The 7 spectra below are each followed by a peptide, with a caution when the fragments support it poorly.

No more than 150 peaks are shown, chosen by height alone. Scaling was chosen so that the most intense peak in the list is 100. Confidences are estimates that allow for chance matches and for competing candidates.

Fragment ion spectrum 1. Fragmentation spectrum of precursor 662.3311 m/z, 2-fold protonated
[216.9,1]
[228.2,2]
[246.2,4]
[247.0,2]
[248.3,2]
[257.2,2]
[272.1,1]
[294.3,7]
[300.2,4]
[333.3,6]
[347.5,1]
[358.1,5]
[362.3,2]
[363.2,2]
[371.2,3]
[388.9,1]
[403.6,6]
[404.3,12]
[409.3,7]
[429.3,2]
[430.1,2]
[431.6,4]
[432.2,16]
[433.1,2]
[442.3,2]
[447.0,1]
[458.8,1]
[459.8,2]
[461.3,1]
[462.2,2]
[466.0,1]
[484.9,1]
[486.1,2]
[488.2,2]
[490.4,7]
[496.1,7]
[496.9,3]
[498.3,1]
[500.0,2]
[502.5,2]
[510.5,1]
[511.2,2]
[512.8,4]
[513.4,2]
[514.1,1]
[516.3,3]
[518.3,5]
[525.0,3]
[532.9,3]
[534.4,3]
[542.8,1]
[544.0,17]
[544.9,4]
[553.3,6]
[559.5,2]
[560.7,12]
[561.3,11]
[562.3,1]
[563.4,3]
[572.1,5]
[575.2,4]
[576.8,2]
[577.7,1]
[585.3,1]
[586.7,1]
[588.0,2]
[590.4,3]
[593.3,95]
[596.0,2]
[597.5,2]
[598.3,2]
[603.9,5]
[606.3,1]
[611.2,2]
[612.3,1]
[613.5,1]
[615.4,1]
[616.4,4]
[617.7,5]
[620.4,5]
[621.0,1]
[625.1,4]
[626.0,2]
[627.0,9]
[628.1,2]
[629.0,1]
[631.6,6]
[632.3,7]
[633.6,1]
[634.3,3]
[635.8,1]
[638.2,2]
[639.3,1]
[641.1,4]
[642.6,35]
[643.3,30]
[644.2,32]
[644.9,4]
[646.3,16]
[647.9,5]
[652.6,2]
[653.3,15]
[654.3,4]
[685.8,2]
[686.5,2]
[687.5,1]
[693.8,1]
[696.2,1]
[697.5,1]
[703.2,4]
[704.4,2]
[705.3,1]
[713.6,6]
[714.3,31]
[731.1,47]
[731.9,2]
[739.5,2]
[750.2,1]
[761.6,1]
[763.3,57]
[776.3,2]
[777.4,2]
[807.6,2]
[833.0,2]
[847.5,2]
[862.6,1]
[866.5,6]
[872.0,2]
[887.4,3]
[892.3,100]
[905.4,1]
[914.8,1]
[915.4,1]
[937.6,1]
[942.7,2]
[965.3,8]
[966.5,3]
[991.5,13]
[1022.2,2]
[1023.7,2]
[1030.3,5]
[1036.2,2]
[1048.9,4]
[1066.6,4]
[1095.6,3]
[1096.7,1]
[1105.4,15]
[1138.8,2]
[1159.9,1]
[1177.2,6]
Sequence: AFNVEVAPSDFK
Reliability: 99%
Explained intensity: 55%
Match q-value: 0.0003
Observed mass: 1322.648 Da
Stretches of unproven order: V6-A7, P8-S9, F11-K12
Peak labels: 294.3: y2 | 409.3: y3 | 593.3: y5 | 763.3: y7 | 892.3: y8 | 991.5: y9 | 1105.4: y10 | 627.0: y11^2+ | 432.2: b4 | 561.3: b5 | 731.1: b7 | 575.2: y5-H2O | 646.3: y6-H2O | 643.3: b6-NH3 | 714.3: b7-NH3 | 404.3: a4 | 544.0: b5-NH3 or y10-H2O^2+ | 653.3: precursor-H2O^2+ | 433.1: b4 isotope | 562.3: b5 isotope

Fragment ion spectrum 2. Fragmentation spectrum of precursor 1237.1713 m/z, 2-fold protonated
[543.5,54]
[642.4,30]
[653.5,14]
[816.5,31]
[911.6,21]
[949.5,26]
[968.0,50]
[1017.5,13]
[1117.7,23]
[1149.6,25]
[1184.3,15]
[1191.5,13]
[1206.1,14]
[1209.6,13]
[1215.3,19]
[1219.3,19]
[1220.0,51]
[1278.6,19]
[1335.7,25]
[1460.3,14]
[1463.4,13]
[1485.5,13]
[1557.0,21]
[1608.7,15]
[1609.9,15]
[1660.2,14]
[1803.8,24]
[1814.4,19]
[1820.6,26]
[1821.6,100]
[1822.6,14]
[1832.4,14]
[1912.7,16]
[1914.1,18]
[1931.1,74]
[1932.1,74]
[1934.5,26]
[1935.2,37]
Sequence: ELVVVLPDC(cam)LADHIGSLVPGIEK
Reliability: 90%
Explained intensity: 41%
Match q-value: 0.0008
Protein's organism: Oryza sativa
Observed mass: 2472.328 Da
Stretches of unproven order: E1-V5, P7-D8, C9-L10, H13-G15, S16-L17, P19-K23
Peak labels: 543.5: y5 | 642.4: y6 | 1149.6: y11 | 1335.7: y13 | 1608.7: y15 | 968.0: y18^2+ | 653.5: b6 | 1209.6: b11 | 816.5: b15^2+ | 1931.1: b18 | 1609.9: y15 isotope | 1932.1: b18 isotope

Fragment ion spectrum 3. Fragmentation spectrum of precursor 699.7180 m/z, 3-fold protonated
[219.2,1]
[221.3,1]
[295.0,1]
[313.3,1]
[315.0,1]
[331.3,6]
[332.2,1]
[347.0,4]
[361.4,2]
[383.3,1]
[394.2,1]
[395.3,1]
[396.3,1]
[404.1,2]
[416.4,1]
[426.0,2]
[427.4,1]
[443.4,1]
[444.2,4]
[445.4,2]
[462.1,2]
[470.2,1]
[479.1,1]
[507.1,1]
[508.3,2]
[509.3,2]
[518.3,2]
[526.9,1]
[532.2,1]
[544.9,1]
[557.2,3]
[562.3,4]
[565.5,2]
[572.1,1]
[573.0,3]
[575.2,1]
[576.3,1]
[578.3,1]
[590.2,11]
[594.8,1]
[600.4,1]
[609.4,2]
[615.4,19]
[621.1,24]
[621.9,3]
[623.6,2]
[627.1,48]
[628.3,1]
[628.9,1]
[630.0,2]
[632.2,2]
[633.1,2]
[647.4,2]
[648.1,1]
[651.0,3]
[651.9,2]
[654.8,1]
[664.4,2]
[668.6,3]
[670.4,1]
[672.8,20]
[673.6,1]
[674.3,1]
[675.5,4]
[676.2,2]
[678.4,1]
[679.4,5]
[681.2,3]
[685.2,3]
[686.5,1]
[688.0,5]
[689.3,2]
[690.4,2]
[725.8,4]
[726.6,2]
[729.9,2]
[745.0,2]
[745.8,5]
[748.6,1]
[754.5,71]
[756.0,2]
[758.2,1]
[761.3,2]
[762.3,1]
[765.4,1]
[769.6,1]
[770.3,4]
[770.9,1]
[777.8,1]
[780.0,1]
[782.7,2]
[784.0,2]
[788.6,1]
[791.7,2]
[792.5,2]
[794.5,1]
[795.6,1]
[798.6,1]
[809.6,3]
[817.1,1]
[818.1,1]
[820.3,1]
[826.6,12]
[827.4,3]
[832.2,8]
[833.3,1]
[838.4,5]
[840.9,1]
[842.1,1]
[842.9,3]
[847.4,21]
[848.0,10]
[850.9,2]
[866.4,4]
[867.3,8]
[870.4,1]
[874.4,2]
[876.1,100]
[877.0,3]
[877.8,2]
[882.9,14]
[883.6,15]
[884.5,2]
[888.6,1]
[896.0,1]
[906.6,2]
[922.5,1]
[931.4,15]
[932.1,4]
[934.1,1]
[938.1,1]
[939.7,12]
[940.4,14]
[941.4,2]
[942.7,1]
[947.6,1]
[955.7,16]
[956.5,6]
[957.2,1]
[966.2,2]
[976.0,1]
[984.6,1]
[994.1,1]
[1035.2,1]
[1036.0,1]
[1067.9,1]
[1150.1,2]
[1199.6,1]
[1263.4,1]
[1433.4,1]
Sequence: AFQGWGTNEALIISILAHR
Reliability: 99%
Explained intensity: 48%
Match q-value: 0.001
Protein's organism: Oryza sativa
Observed mass: 2096.132 Da
Stretches of unproven order: A1-F2, G6-T7, N8-I12, I13-R19
Peak labels: 809.6: y7 | 675.5: y12^2+ | 754.5: y14^2+ | 847.4: y15^2+ | 876.1: y16^2+ | 940.4: y17^2+ | 627.1: y17^3+ | 347.0: b3 | 404.1: b4 | 590.2: b5 | 679.4: y6-NH3 | 621.1: y17-H2O^3+ | 562.3: a5 | 931.4: y17-H2O^2+ or y17-NH3^2+

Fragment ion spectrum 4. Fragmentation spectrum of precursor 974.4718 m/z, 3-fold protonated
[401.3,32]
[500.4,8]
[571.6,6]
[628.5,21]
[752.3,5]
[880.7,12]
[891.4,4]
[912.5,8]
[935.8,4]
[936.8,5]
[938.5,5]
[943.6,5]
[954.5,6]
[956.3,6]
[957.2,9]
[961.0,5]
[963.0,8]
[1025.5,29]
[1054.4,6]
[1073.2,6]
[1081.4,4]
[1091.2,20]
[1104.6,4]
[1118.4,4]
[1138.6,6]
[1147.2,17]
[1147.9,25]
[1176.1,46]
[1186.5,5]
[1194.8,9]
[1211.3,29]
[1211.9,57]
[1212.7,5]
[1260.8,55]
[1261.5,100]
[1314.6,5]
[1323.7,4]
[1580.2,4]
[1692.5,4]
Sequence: YIPSNTFSYYDQVLDTAAMLGAVPER
Reliability: 60%
Observed mass: 2920.394 Da
Peak labels: 401.3: y3 | 500.4: y4 | 571.6: y5 | 628.5: y6 | 943.6: y9 | 954.5: b16^2+ | 1025.5: b18^2+ | 1091.2: b19^2+ | 1147.9: b20^2+ | 1176.1: b21^2+ | 1211.9: b22^2+ | 1261.5: b23^2+ | 1138.6: b20-H2O^2+

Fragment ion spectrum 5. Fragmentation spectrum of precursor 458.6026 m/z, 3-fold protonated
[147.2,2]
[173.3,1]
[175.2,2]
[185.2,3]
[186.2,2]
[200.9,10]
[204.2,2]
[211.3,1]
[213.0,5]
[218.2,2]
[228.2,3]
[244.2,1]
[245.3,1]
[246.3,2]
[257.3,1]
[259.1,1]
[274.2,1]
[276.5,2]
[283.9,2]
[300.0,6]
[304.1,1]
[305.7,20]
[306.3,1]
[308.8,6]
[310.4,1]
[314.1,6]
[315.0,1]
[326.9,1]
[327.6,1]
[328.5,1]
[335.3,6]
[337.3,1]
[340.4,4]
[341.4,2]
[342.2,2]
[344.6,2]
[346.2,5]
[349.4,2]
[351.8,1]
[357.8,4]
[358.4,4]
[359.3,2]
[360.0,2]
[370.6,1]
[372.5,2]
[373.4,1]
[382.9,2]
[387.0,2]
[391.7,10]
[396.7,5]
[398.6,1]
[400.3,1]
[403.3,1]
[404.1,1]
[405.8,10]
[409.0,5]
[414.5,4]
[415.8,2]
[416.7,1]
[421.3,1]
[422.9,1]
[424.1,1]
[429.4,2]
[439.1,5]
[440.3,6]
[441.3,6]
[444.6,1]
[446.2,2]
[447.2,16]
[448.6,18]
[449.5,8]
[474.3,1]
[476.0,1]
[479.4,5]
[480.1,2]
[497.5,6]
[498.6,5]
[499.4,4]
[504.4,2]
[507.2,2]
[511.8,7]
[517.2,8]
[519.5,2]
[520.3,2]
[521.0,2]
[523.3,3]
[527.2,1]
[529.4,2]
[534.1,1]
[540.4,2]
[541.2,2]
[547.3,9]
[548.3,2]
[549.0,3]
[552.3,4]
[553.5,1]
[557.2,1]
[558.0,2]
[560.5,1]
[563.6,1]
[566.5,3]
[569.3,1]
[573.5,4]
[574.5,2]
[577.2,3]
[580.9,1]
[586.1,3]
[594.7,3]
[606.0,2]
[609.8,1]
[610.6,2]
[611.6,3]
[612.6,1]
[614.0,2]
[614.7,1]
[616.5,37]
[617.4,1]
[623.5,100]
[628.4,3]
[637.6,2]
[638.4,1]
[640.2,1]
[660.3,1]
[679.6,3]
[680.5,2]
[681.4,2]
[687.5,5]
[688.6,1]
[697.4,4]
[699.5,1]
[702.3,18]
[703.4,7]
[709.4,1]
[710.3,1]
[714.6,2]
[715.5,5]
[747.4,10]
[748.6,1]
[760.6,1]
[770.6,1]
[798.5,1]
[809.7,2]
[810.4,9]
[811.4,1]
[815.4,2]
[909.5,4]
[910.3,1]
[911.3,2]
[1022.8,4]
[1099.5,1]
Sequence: KGLRGDSIVLMGK
Reliability: 99%
Explained intensity: 24%
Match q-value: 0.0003
Observed mass: 1372.786 Da
Stretches of unproven order: G2-D6, V9-L10, M11-K13
Peak labels: 335.3: y3 | 547.3: y5 | 747.4: y7 | 623.5: y12^2+ | 357.8: b7^2+ | 414.5: b8^2+ | 810.4: b8-NH3 | 548.3: y5 isotope | 748.6: y7 isotope | 811.4: b8-NH3 isotope

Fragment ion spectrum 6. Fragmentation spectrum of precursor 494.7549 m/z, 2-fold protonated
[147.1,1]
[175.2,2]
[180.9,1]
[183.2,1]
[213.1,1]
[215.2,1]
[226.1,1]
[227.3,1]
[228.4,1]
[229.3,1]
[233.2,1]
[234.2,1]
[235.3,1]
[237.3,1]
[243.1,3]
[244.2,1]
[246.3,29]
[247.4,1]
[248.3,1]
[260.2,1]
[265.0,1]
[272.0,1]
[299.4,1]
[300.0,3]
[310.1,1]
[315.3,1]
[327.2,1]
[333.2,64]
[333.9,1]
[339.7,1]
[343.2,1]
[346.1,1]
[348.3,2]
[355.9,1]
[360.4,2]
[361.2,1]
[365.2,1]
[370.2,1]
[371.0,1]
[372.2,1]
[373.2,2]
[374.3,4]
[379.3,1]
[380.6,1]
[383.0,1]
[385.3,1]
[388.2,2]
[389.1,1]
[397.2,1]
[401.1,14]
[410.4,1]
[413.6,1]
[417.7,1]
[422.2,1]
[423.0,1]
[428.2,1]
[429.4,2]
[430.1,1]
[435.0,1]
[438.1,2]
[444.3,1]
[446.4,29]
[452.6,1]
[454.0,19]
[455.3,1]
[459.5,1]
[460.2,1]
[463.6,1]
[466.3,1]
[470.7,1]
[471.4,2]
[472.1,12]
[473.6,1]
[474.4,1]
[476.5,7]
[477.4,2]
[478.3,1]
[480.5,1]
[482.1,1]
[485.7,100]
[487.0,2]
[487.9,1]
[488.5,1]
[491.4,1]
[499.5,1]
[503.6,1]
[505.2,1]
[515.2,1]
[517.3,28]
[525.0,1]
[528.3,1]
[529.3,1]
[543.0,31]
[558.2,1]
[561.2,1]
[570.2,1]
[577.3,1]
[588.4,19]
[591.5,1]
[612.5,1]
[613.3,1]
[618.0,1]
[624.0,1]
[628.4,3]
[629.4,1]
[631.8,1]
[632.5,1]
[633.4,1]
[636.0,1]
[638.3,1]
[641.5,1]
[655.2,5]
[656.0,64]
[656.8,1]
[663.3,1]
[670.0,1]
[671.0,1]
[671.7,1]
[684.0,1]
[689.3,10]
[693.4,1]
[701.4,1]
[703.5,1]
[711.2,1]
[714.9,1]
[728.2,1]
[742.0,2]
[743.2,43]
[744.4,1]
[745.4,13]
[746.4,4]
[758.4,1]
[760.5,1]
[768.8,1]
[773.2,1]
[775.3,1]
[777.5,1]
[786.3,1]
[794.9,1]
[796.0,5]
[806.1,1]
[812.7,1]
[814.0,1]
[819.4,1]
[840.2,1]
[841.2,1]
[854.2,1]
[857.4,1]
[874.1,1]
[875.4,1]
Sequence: (ac)-ADATAALSAR
Reliability: 99%
Explained intensity: 79%
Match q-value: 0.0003
Protein's organism: Oryza sativa
Observed mass: 987.495 Da
Stretches of unproven order: D2-A3
Peak labels: 175.2: y1 | 246.3: y2 | 333.2: y3 | 446.4: y4 | 517.3: y5 | 588.4: y6 | 689.3: y7 | 438.1: y9^2+ | 300.0: b3 | 401.1: b4 | 472.1: b5 | 543.0: b6 | 656.0: b7 | 743.2: b8 | 454.0: b5-H2O | 628.4: a7 | 485.7: precursor-H2O^2+

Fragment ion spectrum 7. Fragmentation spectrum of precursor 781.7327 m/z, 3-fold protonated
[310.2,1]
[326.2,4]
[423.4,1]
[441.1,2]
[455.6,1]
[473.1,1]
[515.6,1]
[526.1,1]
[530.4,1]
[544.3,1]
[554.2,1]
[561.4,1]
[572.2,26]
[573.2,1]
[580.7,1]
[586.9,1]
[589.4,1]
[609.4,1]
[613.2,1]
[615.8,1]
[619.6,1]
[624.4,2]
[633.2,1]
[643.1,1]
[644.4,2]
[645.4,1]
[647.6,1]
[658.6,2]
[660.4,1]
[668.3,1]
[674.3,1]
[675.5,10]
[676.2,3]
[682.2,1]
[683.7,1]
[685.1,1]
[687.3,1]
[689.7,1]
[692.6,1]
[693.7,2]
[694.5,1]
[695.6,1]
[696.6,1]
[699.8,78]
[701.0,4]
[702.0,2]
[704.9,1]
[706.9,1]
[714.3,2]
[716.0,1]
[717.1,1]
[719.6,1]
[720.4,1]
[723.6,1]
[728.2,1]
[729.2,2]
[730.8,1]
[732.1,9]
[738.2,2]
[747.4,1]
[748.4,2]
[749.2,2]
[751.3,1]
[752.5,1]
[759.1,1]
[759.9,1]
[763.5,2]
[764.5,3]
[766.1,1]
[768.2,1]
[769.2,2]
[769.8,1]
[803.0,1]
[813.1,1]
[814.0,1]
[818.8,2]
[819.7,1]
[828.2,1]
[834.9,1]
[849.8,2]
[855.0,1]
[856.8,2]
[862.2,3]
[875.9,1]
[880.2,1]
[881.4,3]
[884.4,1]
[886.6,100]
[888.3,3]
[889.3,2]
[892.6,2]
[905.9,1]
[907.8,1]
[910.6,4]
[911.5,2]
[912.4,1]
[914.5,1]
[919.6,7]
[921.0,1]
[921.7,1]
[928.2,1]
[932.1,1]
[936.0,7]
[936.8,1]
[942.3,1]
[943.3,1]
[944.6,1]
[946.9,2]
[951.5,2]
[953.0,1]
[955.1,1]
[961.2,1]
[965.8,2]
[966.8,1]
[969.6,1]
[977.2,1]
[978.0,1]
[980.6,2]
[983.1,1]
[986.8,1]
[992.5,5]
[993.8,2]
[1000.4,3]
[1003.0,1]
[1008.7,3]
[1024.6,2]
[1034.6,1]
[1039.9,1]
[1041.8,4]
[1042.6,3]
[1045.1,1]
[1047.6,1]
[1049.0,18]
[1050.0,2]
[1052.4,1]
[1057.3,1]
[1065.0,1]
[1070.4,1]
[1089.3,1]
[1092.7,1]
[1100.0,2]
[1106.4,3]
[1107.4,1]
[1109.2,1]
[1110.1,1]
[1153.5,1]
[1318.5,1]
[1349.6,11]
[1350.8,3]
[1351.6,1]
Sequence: MDPEVPLVIPEVNPEAMAHVR
Reliability: 99%
Explained intensity: 59%
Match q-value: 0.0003
Protein's organism: Oryza sativa
Observed mass: 2342.176 Da
Stretches of unproven order: M1-D2, P6-V8, P10-N13, P14-R21
Peak labels: 910.6: y8 | 1349.6: y12 | 675.5: y12^2+ | 732.1: y13^2+ | 886.6: y16^2+ | 936.0: y17^2+ | 1000.4: y18^2+ | 1049.0: y19^2+ | 699.8: y19^3+ | 572.2: b5 | 881.4: b8 | 326.2: b3-H2O | 573.2: b5 isotope | 911.5: y8 isotope

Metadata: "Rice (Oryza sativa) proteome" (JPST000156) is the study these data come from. Species of origin: Oryza sativa. Shotgun proteogenomics of undifferentiated cultured rice cells to build a proteome database that maps peptides to the rice genome and finds novel gene features. Tryptic digests were analysed unfractionated or after strong cation exchange or isoelectric focusing fractionation. The proteins underwent trypsin digestion. Recorded on LTQ Orbitrap. Fragment m/z values are accurate only to about 0.5.